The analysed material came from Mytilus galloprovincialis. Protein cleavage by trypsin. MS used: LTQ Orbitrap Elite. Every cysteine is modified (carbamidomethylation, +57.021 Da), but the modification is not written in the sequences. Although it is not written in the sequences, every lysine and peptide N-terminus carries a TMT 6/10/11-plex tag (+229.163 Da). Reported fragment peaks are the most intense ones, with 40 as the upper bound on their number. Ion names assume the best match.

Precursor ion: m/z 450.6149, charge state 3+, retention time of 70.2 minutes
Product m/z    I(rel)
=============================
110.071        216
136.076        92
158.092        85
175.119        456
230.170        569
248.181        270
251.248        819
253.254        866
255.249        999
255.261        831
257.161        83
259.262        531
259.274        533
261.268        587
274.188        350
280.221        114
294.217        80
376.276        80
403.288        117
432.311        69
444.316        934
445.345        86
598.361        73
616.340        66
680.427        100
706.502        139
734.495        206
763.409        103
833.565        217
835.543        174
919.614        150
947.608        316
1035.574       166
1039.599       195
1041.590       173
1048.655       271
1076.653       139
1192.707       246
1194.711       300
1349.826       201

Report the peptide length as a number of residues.
It has 7 residues.

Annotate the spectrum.
  175.119 y1 +R
  274.188 y2 +V
  616.340 y5 +VNE
  763.409 y6 +F
  294.217 b1++ +K
  734.495 b2 +F
  833.565 b3 +V
  947.608 b4 +N
  1076.653 b5 +E
  158.092 y1-NH3
  257.161 y2-NH3
  706.502 a2
  919.614 a4
  1048.655 a5
  1349.826 parent
  230.170 cleaved tag

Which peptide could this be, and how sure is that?
KFVNEVR (very strong, 99%)

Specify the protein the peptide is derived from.
V-type proton ATPase subunit a (MGAL_10B089683, A0A8B6ED74), residues 50 to 56.

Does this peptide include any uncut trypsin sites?
No cut occurred after K1, so the count is 1.

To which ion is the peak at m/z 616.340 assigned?
Assignment for m/z 616.340: y5, i.e. the last 5 residues (VNEVR), charge 1+.

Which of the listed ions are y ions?
y1, y2, y5 and y6.